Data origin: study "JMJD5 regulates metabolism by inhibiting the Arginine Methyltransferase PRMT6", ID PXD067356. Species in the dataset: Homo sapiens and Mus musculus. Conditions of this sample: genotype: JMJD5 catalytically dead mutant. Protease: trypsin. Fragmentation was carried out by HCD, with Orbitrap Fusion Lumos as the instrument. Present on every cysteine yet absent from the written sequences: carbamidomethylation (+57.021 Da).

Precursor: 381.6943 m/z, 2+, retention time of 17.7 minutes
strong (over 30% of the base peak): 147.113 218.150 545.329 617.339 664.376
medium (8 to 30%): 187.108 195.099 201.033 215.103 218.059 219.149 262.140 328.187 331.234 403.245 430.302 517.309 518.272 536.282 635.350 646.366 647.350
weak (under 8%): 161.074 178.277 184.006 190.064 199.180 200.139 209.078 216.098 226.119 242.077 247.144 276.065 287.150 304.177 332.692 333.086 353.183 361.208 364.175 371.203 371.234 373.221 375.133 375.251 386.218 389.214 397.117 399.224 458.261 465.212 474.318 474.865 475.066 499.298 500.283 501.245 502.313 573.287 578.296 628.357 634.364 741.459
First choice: GCDVLAK
Assignment confidence: almost certain
Not ruled out: none close
Calculated mass: 761.3742 Da
Intensity explained: 28%
Bond coverage: 6 of 6
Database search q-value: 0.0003
Order not shown by the fragments: none
Labelled peaks:
545.329 y(5)
147.113 y(1)
218.150 y(2)
331.234 y(3)
328.187 DVL internal
430.302 y(4)
218.059 b(2)
333.086 b(3)
353.183 y(6)²⁺
190.064 a(2)
200.139 y(2)-H2O
399.224 DVLA internal
375.133 CDV internal